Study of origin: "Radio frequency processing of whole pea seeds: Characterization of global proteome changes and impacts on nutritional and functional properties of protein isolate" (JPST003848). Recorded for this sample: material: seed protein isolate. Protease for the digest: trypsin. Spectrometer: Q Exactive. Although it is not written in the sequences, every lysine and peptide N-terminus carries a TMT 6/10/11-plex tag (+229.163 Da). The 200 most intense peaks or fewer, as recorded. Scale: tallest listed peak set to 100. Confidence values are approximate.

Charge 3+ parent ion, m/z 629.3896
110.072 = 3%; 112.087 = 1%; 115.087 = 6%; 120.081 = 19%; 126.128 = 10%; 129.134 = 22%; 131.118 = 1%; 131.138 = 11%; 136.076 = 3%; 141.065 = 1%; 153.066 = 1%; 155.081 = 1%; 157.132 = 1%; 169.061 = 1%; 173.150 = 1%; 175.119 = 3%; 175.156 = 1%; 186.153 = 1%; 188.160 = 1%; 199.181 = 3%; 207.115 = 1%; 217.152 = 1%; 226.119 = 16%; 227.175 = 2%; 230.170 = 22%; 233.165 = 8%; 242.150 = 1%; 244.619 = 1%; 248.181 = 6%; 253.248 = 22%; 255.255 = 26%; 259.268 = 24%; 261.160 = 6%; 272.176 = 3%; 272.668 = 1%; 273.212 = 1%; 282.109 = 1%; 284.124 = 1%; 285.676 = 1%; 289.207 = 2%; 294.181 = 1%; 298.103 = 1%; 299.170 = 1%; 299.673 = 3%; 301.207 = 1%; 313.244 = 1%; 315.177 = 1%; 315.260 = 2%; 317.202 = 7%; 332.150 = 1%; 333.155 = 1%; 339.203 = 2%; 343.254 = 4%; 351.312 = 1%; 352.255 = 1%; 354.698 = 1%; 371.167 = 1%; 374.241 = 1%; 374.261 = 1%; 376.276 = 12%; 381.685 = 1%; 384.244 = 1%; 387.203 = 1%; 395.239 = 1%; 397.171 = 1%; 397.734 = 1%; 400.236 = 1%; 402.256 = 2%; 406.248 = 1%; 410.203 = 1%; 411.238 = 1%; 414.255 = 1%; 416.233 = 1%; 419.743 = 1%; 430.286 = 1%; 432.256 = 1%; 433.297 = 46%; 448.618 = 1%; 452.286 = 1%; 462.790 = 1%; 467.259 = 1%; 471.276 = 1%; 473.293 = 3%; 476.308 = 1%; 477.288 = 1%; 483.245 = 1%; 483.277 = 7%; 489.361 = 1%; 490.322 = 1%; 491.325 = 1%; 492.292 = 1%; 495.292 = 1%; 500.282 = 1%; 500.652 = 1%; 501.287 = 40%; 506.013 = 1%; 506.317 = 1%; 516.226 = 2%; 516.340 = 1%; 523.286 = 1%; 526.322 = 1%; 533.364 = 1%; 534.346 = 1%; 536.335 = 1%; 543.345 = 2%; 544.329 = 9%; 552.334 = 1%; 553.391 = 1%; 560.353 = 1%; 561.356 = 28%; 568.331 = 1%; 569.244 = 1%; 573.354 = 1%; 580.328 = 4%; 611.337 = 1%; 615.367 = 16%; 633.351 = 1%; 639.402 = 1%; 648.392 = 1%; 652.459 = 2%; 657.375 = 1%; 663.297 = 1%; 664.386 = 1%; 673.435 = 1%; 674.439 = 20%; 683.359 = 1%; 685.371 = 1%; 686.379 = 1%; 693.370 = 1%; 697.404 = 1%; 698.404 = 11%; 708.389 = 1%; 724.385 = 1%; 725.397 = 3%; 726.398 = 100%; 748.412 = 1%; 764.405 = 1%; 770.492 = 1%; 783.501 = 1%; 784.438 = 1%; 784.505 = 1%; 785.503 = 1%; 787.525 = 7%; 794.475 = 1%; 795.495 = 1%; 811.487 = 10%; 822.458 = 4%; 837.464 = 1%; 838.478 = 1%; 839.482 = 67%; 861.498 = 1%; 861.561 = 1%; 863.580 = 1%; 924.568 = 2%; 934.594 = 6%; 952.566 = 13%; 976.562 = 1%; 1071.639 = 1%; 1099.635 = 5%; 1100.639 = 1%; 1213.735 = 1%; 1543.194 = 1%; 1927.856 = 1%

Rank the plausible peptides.
SPSPQLIFIIQGK, 0.99

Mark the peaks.
376.276 [y1], 433.297 [y2], 217.152 [y2++], 561.356 [y3], 674.439 [y4], 787.525 [y5], 934.594 [y6], 317.202 [b1], 414.255 [b2], 501.287 [b3], 726.398 [b5], 839.482 [b6], 952.566 [b7], 1099.635 [b8], 543.345 [y3-H2O], 544.329 [y3-NH3], 272.668 [y3-NH3++], 770.492 [y5-NH3], 483.277 [b3-H2O], 580.328 [b4-H2O], 708.389 [b5-H2O], 822.458 [b6-NH3], 289.207 [a1], 473.293 [a3], 698.404 [a5], 811.487 [a6], 924.568 [a7], 1071.639 [a8], 199.181 [int LI-CO], 226.119 [int PQ], 227.175 [int LI], 233.165 [int IF-CO], 242.150 [int QL], 261.160 [int IF], 299.170 [int IQG], 339.203 [int PQL], 374.241 [int LIF], 410.203 [int PSPQ], 452.286 [int PQLI], 523.286 [int PSPQL], 120.081 [Imm-F], 230.170 [cleaved tag], 126.128 [reporter], 129.134 [reporter], 131.138 [reporter], 1100.639 [b8 iso1]

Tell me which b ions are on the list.
b1, b2, b3, b5, b6, b7 and b8.

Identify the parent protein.
Legumin J (LEGJ, P05692, Pisum sativum), residues 87 to 99 (other genes whose proteins hold it: 6).

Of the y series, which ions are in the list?
y1, y2, y3, y4, y5 and y6.